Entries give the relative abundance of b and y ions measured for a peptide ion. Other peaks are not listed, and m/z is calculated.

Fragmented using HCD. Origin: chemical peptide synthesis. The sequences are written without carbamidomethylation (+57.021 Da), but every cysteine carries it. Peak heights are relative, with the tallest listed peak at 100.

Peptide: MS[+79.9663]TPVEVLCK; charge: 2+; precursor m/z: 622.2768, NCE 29
  147.113   8.0 y1
  299.046   6.0 b2
  307.143   18.0 y2
  420.228   13.0 y3
  422.733   52.0 y7^2
  473.257   3.0 y8^2
  519.296   15.0 y4
  648.339   25.0 y5
  747.407   11.0 y6
  844.460   100.0 y7
  945.507   7.0 y8
  1112.506   4.0 y9

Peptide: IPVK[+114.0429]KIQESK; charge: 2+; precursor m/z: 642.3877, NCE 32
  147.113   4.0 y1
  211.144   7.0 b2
  234.145   12.0 y2
  310.213   2.0 b3
  363.187   3.0 y3
  487.785   5.0 y7^2
  491.246   4.0 y4
  537.319   6.0 y8^2
  552.350   3.0 b4
  585.846   100.0 y9^2
  604.330   7.0 y5
  680.445   3.0 b5
  732.425   10.0 y6
  793.529   2.0 b6
  921.588   2.0 b7
  974.563   15.0 y7
  1050.631   4.0 b8
  1073.631   13.0 y8
  1137.663   1.0 b9
  1170.684   7.0 y9

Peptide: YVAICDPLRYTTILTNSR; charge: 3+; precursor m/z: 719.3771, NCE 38
  175.119   23.0 y1
  262.151   3.0 y2
  263.139   36.0 b2
  334.176   11.0 b3
  376.194   2.0 y3
  477.242   7.0 y4
  590.326   10.0 y5
  669.380   2.0 y11^2
  703.410   5.0 y6
  717.907   100.0 y12^2
  775.420   2.0 y13^2
  804.457   6.0 y7
  855.436   15.0 y14^2
  905.505   9.0 y8
  911.978   7.0 y15^2
  947.496   39.0 y16^2
  947.990   37.0 b16^2
  997.030   4.0 y17^2
  1068.568   12.0 y9

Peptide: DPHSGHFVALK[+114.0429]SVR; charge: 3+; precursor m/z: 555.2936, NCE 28
  175.119   6.7 y1
  213.087   6.7 b2
  274.187   4.4 y2
  302.182   4.4 y4^2
  316.133   8.9 b6^2
  350.146   6.7 b3
  358.724   11.1 y5^2
  361.219   22.2 y3
  389.667   37.8 b7^2
  394.243   8.9 y6^2
  439.201   28.9 b8^2
  443.777   2.2 y7^2
  474.720   26.7 b9^2
  531.262   6.7 b10^2
  603.357   40.0 y4
  614.352   6.7 y10^2
  631.258   20.0 b6
  652.331   6.7 b11^2
  657.867   33.3 y11^2
  695.847   2.2 b12^2
  716.441   40.0 y5
  726.397   37.8 y12^2
  745.381   2.2 b13^2
  778.327   6.7 b7
  787.478   100.0 y6
  877.395   4.4 b8
  886.547   28.9 y7
  948.432   4.4 b9
  1033.615   6.7 y8

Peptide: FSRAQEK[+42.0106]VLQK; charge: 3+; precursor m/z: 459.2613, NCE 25
  147.113   19.0 y1
  231.627   1.0 b4^2
  235.108   5.0 b2
  244.166   3.0 y4^2
  275.171   13.0 y2
  295.656   8.0 b5^2
  329.218   7.0 y5^2
  360.177   6.0 b6^2
  388.255   33.0 y3
  391.209   3.0 b3
  393.740   2.0 y6^2
  445.230   29.0 b7^2
  462.246   4.0 b4
  487.324   40.0 y4
  494.764   12.0 b8^2
  551.306   3.0 b9^2
  571.338   21.0 y9^2
  590.305   12.0 b5
  614.854   100.0 y10^2
  657.429   16.0 y5
  719.347   10.0 b6
  786.472   8.0 y6
  889.453   7.0 b7
  988.521   5.0 b8
  1101.605   2.0 b9

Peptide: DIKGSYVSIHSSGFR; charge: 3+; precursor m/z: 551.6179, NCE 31
  175.119   26.0 y1
  229.118   30.0 b2
  345.670   65.0 y6^2
  357.213   13.0 b3
  379.209   9.0 y3
  402.212   7.0 y7^2
  445.728   17.0 y8^2
  466.241   29.0 y4
  495.262   19.0 y9^2
  550.790   16.0 b10^2
  553.273   100.0 y5
  576.793   7.0 y10^2
  620.309   17.0 y11^2
  648.820   75.0 y12^2
  664.330   17.0 b6
  690.332   97.0 y6
  763.398   46.0 b7
  769.410   10.0 y14^2
  803.416   19.0 y7
  850.430   24.0 b8
  890.448   66.0 y8
  963.515   22.0 b9
  989.516   30.0 y9
  1152.580   10.0 y10
  1296.633   14.0 y12

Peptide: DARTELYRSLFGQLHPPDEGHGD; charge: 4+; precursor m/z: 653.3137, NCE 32
  134.045   5.5 y1
  187.071   1.8 b2
  191.066   9.1 y2
  328.125   7.3 y3
  363.638   7.3 y7^2
  385.147   5.5 y4
  412.164   100.0 y8^2
  480.694   5.5 y9^2
  503.259   1.8 b8^2
  514.189   7.3 y5
  573.263   3.6 b5
  596.644   18.2 b15^3
  603.317   3.6 b10^2
  628.995   3.6 b16^3
  629.216   3.6 y6
  629.776   1.8 y12^2
  676.852   3.6 b11^2
  686.347   1.8 b6
  699.689   10.9 b18^3
  705.362   7.3 b12^2
  726.269   23.6 y7
  742.703   5.5 b19^3
  761.710   38.2 b20^3
  769.392   43.6 b13^2
  803.368   3.6 y15^2
  807.396   1.8 b21^3
  823.322   54.5 y8
  825.934   67.3 b14^2
  894.463   56.3 b15^2

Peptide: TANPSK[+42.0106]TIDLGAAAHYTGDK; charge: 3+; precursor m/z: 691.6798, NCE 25
  147.113   3.0 y1
  173.092   14.0 b2
  287.135   9.0 b3
  495.736   1.0 y10^2
  552.278   3.0 y11^2
  583.272   1.0 y5
  609.791   3.0 y12^2
  641.325   1.0 b6
  641.836   1.0 b13^2
  666.333   4.0 y13^2
  716.857   14.0 y14^2
  720.331   1.0 y6
  791.368   1.0 y7
  801.910   8.0 y15^2
  845.426   10.0 y16^2
  862.405   3.0 y8
  893.952   100.0 y17^2
  933.442   1.0 y9
  950.974   29.0 y18^2
  970.484   1.0 b9
  990.464   5.0 y10
  1103.548   1.0 y11
  1218.575   4.0 y12
  1432.707   2.0 y14

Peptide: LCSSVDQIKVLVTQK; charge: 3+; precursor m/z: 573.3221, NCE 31
  147.113   22.0 y1
  274.122   26.0 b2
  275.171   6.0 y2
  361.154   2.0 b3
  376.219   16.0 y3
  408.271   2.0 y7^2
  475.287   7.0 y4
  528.842   3.0 y9^2
  565.797   1.0 b10^2
  586.356   12.0 y10^2
  588.372   10.0 y5
  635.890   10.0 y11^2
  679.406   19.0 y12^2
  687.440   11.0 y6
  722.397   4.0 b13^2
  722.922   100.0 y13^2
  786.427   3.0 b14^2
  790.340   2.0 b7
  802.937   43.0 y14^2
  928.619   4.0 y8
  1056.678   2.0 y9
  1130.587   2.0 b10
  1171.704   4.0 y10
  1270.773   1.0 y11

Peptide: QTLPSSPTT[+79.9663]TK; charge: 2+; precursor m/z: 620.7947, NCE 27
  147.113   4.0 y1
  230.114   29.0 b2
  248.160   5.0 y2
  343.198   15.0 b3
  429.174   1.0 y3
  449.700   70.0 y8^2
  506.242   8.0 y9^2
  614.314   2.0 b6
  627.275   18.0 y5
  714.307   10.0 y6
  898.392   100.0 y8
  1011.476   15.0 y9
  1112.523   2.0 y10

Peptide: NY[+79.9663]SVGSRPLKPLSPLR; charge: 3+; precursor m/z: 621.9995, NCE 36
  175.119   18.0 y1
  341.716   13.0 y6^2
  358.080   31.0 b2
  385.256   9.0 y3
  405.763   3.0 y7^2
  445.112   9.0 b3
  472.288   27.0 y4
  510.832   2.0 y9^2
  585.372   17.0 y5
  588.882   3.0 y10^2
  632.398   8.0 y11^2
  660.909   66.0 y12^2
  682.425   72.0 y6
  710.443   33.0 y13^2
  753.959   100.0 y14^2
  810.520   6.0 y7
  844.335   3.0 b7
  875.474   21.0 y15^2
  923.604   1.0 y8
  1020.656   19.0 y9
  1054.472   4.0 b9
  1182.567   6.0 b10

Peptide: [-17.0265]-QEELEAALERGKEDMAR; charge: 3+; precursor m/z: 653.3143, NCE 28
  175.119   2.0 y1
  241.082   11.0 b2
  370.124   23.0 b3
  377.197   5.0 y3
  481.745   6.0 y8^2
  483.209   13.0 b4
  492.223   1.0 y4
  546.267   8.0 y9^2
  602.809   24.0 y10^2
  612.251   7.0 b5
  621.266   3.0 y5
  638.327   44.0 y11^2
  673.846   100.0 y12^2
  683.288   4.0 b6
  738.367   90.0 y13^2
  754.325   1.0 b7
  794.909   25.0 y14^2
  859.431   6.0 y15^2

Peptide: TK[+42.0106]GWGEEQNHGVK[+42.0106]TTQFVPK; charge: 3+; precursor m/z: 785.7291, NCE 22
  244.166   11.0 y2
  272.160   27.0 b2
  329.182   7.0 b3
  515.261   4.0 b4
  642.359   1.0 y11^2
  683.313   3.0 b12^2
  699.380   2.0 y12^2
  763.410   3.0 y13^2
  768.365   4.0 b13^2
  827.931   4.0 y14^2
  892.452   2.0 y15^2
  920.963   28.0 y16^2
  933.442   2.0 b16^2
  990.562   2.0 y8
  1006.977   1.0 b17^2
  1014.003   13.0 y17^2
  1042.513   100.0 y18^2
  1056.511   6.0 b18^2